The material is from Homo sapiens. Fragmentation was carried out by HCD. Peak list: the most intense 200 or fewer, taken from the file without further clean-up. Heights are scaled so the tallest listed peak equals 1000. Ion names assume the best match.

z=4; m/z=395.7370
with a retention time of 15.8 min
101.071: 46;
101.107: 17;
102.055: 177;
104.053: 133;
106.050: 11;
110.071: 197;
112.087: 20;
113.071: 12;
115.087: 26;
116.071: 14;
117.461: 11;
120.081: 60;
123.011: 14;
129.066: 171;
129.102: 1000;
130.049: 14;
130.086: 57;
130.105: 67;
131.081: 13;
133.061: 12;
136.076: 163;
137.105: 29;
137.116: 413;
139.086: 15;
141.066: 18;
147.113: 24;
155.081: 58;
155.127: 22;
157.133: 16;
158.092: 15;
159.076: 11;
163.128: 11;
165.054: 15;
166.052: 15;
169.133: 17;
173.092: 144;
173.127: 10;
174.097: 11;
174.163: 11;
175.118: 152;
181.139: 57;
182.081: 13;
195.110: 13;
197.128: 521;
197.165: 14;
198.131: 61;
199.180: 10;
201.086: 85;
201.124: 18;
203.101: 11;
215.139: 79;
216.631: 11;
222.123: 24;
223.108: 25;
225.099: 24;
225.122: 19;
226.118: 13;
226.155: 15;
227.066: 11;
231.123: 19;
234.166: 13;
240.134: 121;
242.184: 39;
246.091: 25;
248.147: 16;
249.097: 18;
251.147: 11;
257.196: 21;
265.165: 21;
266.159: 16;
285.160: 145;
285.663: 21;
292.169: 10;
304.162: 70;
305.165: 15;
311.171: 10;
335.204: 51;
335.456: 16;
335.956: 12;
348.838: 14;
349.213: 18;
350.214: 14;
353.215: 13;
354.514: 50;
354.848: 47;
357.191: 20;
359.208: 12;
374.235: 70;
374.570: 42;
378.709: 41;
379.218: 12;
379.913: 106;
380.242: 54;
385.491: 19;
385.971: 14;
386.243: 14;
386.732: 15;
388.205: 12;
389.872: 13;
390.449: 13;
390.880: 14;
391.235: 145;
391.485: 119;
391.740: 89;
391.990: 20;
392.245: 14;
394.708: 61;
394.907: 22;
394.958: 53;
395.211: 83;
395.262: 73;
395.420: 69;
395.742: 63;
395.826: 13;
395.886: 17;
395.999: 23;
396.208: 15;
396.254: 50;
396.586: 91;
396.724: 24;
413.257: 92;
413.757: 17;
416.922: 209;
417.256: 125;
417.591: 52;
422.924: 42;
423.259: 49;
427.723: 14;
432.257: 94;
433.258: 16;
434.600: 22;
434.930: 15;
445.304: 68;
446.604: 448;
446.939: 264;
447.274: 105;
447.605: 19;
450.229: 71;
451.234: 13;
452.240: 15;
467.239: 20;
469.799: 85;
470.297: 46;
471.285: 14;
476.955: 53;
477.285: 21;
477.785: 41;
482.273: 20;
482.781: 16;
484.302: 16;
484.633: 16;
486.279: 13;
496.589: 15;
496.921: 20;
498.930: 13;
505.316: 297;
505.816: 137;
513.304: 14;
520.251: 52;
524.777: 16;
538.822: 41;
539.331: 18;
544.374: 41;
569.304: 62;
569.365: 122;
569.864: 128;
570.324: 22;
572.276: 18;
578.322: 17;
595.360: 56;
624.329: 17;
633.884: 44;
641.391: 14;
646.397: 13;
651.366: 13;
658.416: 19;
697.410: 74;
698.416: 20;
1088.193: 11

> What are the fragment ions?
175.118 y1+, 304.162 y2+, 432.257 y3+, 216.631 y3++, 285.160 y4++, 697.410 y5+, 349.213 y5++, 413.257 y6++, 469.799 y7++, 505.316 y8++, 569.365 y9++, 379.913 y9+++, 633.884 y10++, 422.924 y10+++, 446.604 y11+++, 335.204 y11++++, 484.302 y12+++, 158.092 y1-NH3+, 225.122 b2-H2O+, 624.329 b6-H2O+, 102.055 a1+, 215.139 a2+, 391.235 p-H2O++++, 391.485 p-NH3++++, 101.107 imm(K), 110.071 imm(H), 112.087 imm(R-NH3), 285.663 y4++ isotope, 305.165 y2+ isotope, 335.456 y11++++ isotope, 391.740 p-NH3++++ isotope, 391.990 p-NH3++++ 2nd isotope, 413.757 y6++ isotope, 423.259 y10+++ isotope, 433.258 y3+ isotope, 446.939 y11+++ isotope, 447.274 y11+++ 2nd isotope, 447.605 y11+++ 3rd isotope, 470.297 y7++ isotope, 484.633 y12+++ isotope, 505.816 y8++ isotope, 569.864 y9++ isotope, 698.416 y5+ isotope

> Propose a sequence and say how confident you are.
EIAEKALKKHKER - 99%